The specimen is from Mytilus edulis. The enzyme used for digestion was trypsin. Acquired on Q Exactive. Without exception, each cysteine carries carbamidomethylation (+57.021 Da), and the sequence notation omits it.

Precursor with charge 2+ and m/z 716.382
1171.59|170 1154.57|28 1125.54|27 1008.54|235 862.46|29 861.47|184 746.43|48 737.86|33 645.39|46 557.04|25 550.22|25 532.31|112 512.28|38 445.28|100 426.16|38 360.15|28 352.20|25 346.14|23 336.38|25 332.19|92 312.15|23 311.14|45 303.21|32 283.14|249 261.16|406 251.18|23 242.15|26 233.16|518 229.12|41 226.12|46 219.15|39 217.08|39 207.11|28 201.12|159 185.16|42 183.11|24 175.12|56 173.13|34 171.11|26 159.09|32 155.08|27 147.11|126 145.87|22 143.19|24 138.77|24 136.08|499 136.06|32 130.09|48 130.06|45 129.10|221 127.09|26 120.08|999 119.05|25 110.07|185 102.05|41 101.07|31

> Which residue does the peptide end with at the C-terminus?
That is lysine (K).

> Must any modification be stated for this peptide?
No reportable modification.

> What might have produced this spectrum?
LFYFDTLSLANK
How sure: very strong, 99%

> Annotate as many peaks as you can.
m/z 120.08: imm(F)
m/z 129.10: y1-H2O
m/z 130.09: y1-NH3
m/z 136.08: imm(Y)
m/z 147.11: y1
m/z 173.13: int. LS-CO
m/z 183.11: int. LS-H2O
m/z 201.12: int. LS
m/z 217.08: int. DT
m/z 233.16: a2
m/z 261.16: b2
m/z 283.14: int. FY-CO
m/z 311.14: int. FY
m/z 332.19: y3
m/z 426.16: int. YFD
m/z 445.28: y4
m/z 532.31: y5
m/z 645.39: y6
m/z 746.43: y7
m/z 861.47: y8
m/z 1008.54: y9
m/z 1154.57: y10-NH3
m/z 1171.59: b10

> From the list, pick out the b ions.
b2 and b10.

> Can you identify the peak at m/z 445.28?
You are looking at y4 at m/z 445.28, which corresponds to the last 4 residues (LANK), charge 1+.

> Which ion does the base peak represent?
m/z 120.08 = imm(F); the immonium ion of phenylalanine.